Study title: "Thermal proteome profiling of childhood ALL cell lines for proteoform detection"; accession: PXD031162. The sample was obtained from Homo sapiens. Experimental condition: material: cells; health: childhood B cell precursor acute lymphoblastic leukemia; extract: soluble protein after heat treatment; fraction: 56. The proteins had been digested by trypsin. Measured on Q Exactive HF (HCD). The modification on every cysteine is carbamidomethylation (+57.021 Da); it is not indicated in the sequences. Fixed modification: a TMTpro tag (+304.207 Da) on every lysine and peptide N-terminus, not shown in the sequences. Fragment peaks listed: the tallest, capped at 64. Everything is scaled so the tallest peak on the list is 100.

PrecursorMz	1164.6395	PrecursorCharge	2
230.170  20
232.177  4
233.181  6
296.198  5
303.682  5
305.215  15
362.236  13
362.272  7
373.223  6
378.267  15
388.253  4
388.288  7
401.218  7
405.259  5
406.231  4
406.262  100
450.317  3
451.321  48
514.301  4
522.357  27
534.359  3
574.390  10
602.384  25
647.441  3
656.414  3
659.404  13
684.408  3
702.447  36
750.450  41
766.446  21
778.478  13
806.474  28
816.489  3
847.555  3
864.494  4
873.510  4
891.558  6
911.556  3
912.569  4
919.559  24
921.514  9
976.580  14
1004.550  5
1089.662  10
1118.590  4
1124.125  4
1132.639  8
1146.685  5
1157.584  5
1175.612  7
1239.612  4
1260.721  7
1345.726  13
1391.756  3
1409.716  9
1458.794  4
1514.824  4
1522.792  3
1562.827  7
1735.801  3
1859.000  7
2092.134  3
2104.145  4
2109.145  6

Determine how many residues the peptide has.
17 amino acid residues.

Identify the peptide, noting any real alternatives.
TPVGFIGLGNM[+15.9949]GNPMAK (0.98)

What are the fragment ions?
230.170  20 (?)
232.177  4 (?)
233.181  6 (?)
296.198  5 (?)
303.682  5 (?)
305.215  15 (intact tag)
362.236  13 (?)
362.272  7 (?)
373.223  6 (?)
378.267  15 (a1)
388.253  4 (?)
388.288  7 (?)
401.218  7 (internal PVGF)
405.259  5 (?)
406.231  4 (?)
406.262  100 (b1)
450.317  3 (?)
451.321  48 (y1)
514.301  4 (internal PVGFI)
522.357  27 (y2)
534.359  3 (?)
574.390  10 (a3)
602.384  25 (b3)
647.441  3 (?)
656.414  3 (?)
659.404  13 (b4)
684.408  3 (?)
702.447  36 (?)
750.450  41 (y4)
766.446  21 (?)
778.478  13 (a5)
806.474  28 (b5)
816.489  3 (?)
847.555  3 (?)
864.494  4 (y5)
873.510  4 (?)
891.558  6 (a6)
911.556  3 (?)
912.569  4 (?)
919.559  24 (b6)
921.514  9 (y6)
976.580  14 (b7)
1004.550  5 (y7-64)
1089.662  10 (b8)
1118.590  4 (y8-64)
1124.125  4 (?)
1132.639  8 (precursor-64^2+)
1146.685  5 (b9)
1157.584  5 (?)
1175.612  7 (y9-64)
1239.612  4 (y9)
1260.721  7 (b10)
1345.726  13 (y11-64)
1391.756  3 (?)
1409.716  9 (y11)
1458.794  4 (?)
1514.824  4 (b13-64)
1522.792  3 (y12)
1562.827  7 (?)
1735.801  3 (?)
1859.000  7 (?)
2092.134  3 (?)
2104.145  4 (?)
2109.145  6 (?)

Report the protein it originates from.
3-hydroxyisobutyrate dehydrogenase, mitochondrial (HIBADH, P31937), residues 40 to 56.

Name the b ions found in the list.
b1, b3, b4, b5, b6, b7, b8, b9 and b10.

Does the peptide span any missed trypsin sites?
None were missed.

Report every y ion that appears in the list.
y1, y2, y4, y5, y6, y9, y11 and y12.